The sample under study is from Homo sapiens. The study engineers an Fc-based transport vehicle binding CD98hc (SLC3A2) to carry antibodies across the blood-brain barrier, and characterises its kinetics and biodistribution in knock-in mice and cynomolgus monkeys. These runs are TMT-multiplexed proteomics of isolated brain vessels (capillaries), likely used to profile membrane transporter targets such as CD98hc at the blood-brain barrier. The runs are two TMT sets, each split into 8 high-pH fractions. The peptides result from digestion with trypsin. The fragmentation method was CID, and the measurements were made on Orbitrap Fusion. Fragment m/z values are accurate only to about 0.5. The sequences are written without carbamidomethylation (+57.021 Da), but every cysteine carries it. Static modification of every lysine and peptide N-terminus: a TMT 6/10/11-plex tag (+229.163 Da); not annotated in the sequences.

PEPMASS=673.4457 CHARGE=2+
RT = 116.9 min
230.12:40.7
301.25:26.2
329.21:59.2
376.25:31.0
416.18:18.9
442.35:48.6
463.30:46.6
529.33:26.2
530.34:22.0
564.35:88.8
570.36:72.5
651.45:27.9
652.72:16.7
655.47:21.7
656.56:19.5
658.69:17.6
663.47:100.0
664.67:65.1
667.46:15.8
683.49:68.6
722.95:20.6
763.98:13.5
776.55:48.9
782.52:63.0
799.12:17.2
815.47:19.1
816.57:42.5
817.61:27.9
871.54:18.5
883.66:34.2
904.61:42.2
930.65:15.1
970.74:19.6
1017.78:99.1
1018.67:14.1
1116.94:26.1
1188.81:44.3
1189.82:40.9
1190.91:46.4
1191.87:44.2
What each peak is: 376.25: y1+ +K, 463.30: y2+ +S, 564.35: y3+ +T, 663.47: y4+ +V, 776.55: y5+ +L, 904.61: y6+ +Q, 1017.78: y7+ +L, 329.21: b1+ +V, 442.35: b2+ +L, 570.36: b3+ +Q, 683.49: b4+ +L, 782.52: b5+ +V, 883.66: b6+ +T, 970.74: b7+ +S, 301.25: a1+, 655.47: a4+, 1018.67: y7+ 13C
Peptide: VLQLVTSK
Confidence in the match: confident
Mass error: +1.6 ppm
Intensity explained: 58%
Bond coverage: 7 of 7